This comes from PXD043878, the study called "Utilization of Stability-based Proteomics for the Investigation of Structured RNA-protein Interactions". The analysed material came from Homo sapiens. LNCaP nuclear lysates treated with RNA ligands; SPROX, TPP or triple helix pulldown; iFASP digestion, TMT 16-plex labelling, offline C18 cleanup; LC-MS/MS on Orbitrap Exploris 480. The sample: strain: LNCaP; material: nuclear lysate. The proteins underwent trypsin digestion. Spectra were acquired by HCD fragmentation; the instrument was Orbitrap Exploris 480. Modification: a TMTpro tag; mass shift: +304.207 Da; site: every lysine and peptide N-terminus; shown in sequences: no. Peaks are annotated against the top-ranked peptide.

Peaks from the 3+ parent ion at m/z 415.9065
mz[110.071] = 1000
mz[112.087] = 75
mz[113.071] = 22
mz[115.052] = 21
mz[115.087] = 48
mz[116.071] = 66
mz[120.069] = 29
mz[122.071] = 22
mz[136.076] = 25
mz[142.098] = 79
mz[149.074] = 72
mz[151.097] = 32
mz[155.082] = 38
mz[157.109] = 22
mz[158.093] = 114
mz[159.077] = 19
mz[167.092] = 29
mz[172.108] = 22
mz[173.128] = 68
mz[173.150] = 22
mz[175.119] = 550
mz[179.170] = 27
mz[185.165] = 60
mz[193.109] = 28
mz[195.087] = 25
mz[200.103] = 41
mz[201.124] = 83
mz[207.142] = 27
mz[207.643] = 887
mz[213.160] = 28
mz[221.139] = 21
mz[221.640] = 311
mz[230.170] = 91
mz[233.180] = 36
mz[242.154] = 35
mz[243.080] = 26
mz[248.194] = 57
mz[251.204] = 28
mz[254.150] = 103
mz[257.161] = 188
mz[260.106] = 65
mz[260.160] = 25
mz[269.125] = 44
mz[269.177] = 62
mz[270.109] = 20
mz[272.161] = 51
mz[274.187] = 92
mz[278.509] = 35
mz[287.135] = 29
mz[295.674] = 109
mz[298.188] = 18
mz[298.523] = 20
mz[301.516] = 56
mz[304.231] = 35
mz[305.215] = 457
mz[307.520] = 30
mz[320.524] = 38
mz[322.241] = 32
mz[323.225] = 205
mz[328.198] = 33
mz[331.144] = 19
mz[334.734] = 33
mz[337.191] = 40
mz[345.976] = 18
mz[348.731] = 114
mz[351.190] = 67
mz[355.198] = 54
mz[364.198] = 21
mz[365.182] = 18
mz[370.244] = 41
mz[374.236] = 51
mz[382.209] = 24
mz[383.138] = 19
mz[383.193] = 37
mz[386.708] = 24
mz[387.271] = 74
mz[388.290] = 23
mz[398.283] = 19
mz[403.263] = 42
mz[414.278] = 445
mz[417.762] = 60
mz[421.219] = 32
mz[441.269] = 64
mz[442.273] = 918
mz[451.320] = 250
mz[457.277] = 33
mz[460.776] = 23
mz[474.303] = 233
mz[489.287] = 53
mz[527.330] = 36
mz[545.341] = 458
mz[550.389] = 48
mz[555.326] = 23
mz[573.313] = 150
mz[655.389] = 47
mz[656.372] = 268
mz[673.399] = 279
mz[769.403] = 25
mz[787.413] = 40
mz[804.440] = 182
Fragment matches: [(175.119, "y1"), (274.187, "y2"), (387.271, "y3"), (474.303, "y4"), (545.341, "y5"), (673.399, "y6"), (804.440, "y7"), (442.273, "b1"), (221.640, "b1^2"), (573.313, "b2"), (351.190, "b3^2"), (386.708, "b4^2"), (157.109, "y1-H2O"), (158.093, "y1-NH3"), (257.161, "y2-NH3"), (370.244, "y3-NH3"), (457.277, "y4-NH3"), (527.330, "y5-H2O"), (655.389, "y6-H2O"), (656.372, "y6-NH3"), (328.198, "y6-H2O^2"), (787.413, "y7-NH3"), (421.219, "b5-H2O^2"), (414.278, "a1"), (159.077, "internal-AS"), (172.108, "internal-QA-CO"), (173.128, "internal-SL-CO"), (185.165, "internal-LV-CO"), (200.103, "internal-QA"), (201.124, "internal-SL"), (213.160, "internal-LV"), (254.150, "internal-ASL-H2O"), (260.106, "internal-MQ"), (269.125, "internal-QAS-H2O"), (272.161, "internal-ASL"), (287.135, "internal-QAS"), (331.144, "internal-MQA"), (110.071, "immonium H"), (112.087, "immonium R-NH3"), (305.215, "cleaved tag")]
Potential peptides:
  HMQASLVR: high, 99%
Modified residues: only the fixed ones
Chemical formula: C47[13C]7H93N15[15N]2O14S
Calculated monoisotopic mass: 1244.6984 Da
Precursor error: -0.6 ppm
Bond coverage: 7 of 7
Protein: Huntingtin-interacting protein 1-related protein (HIP1R, O75146)
Species: Homo sapiens
Neutral mass: 1244.698 Da
Stretches of unproven order: none